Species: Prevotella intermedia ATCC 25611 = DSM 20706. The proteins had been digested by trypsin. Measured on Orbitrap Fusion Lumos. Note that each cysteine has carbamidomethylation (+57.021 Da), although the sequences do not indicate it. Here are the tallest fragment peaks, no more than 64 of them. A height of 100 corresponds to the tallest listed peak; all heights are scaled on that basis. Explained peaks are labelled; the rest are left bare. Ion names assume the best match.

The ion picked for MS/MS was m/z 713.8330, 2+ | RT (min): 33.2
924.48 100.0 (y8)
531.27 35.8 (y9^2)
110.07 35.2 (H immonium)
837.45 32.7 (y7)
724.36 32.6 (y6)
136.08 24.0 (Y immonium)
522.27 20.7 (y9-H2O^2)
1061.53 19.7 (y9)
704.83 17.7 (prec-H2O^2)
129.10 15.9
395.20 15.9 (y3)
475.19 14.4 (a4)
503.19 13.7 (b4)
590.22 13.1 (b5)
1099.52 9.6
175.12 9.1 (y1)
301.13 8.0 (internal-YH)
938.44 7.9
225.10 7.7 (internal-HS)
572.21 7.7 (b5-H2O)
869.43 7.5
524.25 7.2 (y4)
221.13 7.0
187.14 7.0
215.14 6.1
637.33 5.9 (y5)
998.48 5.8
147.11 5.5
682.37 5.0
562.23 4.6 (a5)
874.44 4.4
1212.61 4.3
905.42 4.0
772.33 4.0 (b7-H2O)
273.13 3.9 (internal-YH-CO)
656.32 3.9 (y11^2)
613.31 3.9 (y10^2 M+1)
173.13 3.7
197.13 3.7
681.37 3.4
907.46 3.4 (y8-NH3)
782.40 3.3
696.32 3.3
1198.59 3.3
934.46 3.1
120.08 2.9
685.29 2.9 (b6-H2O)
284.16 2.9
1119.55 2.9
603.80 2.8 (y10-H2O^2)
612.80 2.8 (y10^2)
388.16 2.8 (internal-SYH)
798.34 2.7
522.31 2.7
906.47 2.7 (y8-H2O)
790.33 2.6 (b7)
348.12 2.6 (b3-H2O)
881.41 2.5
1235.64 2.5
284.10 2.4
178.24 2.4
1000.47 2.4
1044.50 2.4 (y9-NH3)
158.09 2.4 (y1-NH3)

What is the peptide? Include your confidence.
1) DSYHSLSIEGYR, 99%
Likely also present: LTITESGNVTTYK/2 at m/z 713.87, with y1 147.11, b2 215.14, y7 782.40, y8 869.43, y9 998.48, y10 1099.52, y11 1212.61